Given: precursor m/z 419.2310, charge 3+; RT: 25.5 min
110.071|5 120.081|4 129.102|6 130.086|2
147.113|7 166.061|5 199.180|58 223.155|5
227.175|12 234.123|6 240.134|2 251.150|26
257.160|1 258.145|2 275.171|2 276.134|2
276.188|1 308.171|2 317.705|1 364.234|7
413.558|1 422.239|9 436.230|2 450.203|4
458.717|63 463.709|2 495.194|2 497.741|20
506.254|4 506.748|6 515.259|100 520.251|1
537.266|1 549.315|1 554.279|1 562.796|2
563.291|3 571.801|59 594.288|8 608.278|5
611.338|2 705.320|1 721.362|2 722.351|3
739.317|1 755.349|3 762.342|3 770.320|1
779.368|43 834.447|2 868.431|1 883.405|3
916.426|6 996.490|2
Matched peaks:
110.071,immonium H
120.081,immonium F
129.102,y1-H2O
130.086,y1-NH3
147.113,y1
199.180,a2
223.155,internal LH-CO
227.175,b2
251.150,internal LH
257.160,y2-H2O
258.145,y2-NH3
275.171,y2
276.134,internal FQ
308.171,internal LHG
364.234,internal ILH
413.558,parent-NH3^3
422.239,y3
436.230,internal LHGQ
450.203,y8-NH3^2
458.717,y8^2
506.254,y9-H2O^2
506.748,y9-NH3^2
515.259,y9^2
537.266,y4
562.796,y10-H2O^2
563.291,y10-NH3^2
571.801,y10^2
594.288,y5
705.320,y6-NH3
722.351,y6
762.342,y7-NH3
779.368,y7
834.447,b8
916.426,y8
Candidate sequences:
  LILHGQGDFQK: 99%
Formula: C57H90N16O16 | Calculated monoisotopic mass: 1254.6721 Da | Precursor mass error: -0.7 ppm | Matched intensity: 88% | Backbone bonds with an ion: 10 of 10 | Measured neutral mass: 1254.671 Da | Order not shown by the fragments: none

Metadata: Recorded for this sample: run type: standard. Peptide fragmentation: HCD. Material: synthetic peptides.